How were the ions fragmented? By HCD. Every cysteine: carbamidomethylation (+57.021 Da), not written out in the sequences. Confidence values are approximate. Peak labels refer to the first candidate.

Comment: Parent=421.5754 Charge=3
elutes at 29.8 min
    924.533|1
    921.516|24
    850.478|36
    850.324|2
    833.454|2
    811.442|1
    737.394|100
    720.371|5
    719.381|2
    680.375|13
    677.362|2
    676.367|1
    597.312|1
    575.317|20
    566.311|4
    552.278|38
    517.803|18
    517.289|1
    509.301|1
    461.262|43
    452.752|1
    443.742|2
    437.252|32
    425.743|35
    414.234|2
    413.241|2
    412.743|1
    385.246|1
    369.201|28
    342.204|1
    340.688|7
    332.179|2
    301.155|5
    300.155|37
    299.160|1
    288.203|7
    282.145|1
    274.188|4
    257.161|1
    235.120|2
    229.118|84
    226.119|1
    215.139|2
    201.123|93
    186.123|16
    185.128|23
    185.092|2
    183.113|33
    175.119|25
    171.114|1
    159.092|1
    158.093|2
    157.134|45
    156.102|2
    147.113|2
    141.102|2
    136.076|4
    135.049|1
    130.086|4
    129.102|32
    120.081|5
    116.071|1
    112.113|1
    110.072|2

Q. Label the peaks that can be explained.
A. y1 +R = 175.119 | y2 +V = 274.188 | y3 +Y = 437.252 | y4 +D = 552.278 | y5 +K = 680.375 | y5^2 = 340.688 | y6 +G = 737.394 | y6^2 = 369.201 | y7 +L = 850.478 | y7^2 = 425.743 | y8 +A = 921.516 | y8^2 = 461.262 | y9^2 +L = 517.803 | y10^2 +D = 575.317 | b2 +LD = 229.118 | b3 +L = 342.204 | b4 +A = 413.241 | y1-17 = 158.093 | y2-17 = 257.161 | y5-17^2 = 332.179 | y6-18 = 719.381 | y6-17 = 720.371 | y7-17 = 833.454 | y8-17^2 = 452.752 | y10-18^2 = 566.311 | a2 = 201.123 | a4 = 385.246 | int. LA-28 = 157.134 | int. LG = 171.114 | int. LA = 185.128 | int. GK = 186.123 | int. DLA = 300.155 | int. LGKD = 414.234 | imm. Y = 136.076

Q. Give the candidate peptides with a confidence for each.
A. LDLALGKDYVR
Probability correct: 99%
Could also be: none close

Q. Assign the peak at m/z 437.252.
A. m/z 437.252 is y3: the last 3 residues (YVR), charge 1+.

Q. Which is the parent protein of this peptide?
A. Alpha-amylase 1A (AMY1A, P0DUB6), residues 181 to 191 (not unique: other genes encoding it, 2).

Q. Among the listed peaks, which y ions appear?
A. y1, y2, y3, y4, y5, y6, y7, y8, y9 and y10.

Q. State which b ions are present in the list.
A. b2, b3 and b4.